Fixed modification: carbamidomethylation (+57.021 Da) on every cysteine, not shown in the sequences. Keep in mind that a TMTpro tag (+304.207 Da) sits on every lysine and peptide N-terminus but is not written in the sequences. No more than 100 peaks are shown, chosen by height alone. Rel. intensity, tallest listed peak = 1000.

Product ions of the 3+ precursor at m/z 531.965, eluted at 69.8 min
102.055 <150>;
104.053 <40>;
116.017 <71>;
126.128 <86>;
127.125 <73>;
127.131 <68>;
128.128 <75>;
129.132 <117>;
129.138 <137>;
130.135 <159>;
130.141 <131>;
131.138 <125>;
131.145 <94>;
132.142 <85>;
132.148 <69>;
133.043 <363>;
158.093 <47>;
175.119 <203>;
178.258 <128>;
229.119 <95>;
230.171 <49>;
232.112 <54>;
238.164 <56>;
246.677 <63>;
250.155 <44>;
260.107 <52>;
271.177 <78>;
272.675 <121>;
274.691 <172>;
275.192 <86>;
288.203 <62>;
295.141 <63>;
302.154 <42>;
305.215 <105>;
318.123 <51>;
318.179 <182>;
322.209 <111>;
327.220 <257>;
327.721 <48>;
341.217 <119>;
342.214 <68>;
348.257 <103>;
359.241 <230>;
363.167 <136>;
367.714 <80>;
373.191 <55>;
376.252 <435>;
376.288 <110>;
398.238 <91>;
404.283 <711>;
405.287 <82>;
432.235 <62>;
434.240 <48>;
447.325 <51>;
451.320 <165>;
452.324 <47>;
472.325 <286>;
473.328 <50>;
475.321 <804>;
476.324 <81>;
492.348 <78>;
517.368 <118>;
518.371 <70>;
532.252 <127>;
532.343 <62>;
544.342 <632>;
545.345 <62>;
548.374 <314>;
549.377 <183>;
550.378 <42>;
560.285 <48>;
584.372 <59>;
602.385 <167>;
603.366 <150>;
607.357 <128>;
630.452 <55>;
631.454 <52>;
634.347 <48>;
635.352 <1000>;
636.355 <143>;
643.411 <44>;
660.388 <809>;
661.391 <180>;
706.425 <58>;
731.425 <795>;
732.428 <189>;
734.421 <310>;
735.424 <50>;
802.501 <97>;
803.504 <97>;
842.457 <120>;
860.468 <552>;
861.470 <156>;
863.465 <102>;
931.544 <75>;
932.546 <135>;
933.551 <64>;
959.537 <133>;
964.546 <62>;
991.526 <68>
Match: AVCVEAGMIALR
ID confidence: near certain
Mods: only the fixed ones
Matched intensity: 63%
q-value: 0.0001
Protein match: 26S proteasome regulatory subunit 6A (Psmc3, O88685)
Protein positions: 401-412
Measured neutral mass: 1592.873 Da
Interpreted peaks:
- 102.06: imm(E)
- 104.05: imm(M)
- 126.13: reporter
- 127.13: reporter
- 127.13: reporter
- 128.13: reporter
- 129.13: reporter
- 129.14: reporter
- 130.14: reporter
- 130.14: reporter
- 131.14: reporter
- 131.15: reporter
- 132.14: reporter
- 132.15: reporter
- 133.04: imm(C(cam))
- 158.09: y1-NH3
- 175.12: y1
- 229.12: int VE
- 232.11: int VC-CO
- 260.11: int VC
- 271.18: y2-NH3
- 288.20: y2
- 302.15: int GMI
- 305.22: whole tag
- 342.21: y3-NH3
- 348.26: a1
- 359.24: y3
- 373.19: int AGMI
- 376.25: b1
- 447.33: a2
- 472.33: y4
- 473.33: y4 13C
- 475.32: b2
- 476.32: b2 13C
- 560.29: y10²⁺
- 603.37: y5
- 607.36: a3
- 635.35: b3
- 636.36: b3 13C
- 660.39: y6
- 661.39: y6 13C
- 706.43: a4
- 731.43: y7
- 732.43: y7 13C
- 734.42: b4
- 735.42: b4 13C
- 842.46: y8-H2O
- 860.47: y8
- 861.47: y8 13C
- 863.47: b5
- 959.54: y9
- 991.53: b7

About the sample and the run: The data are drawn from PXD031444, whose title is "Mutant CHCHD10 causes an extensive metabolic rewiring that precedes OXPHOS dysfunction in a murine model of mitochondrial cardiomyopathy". Organism: Mus musculus. Proteolysis: trypsin. Measured on Orbitrap Fusion Lumos (HCD).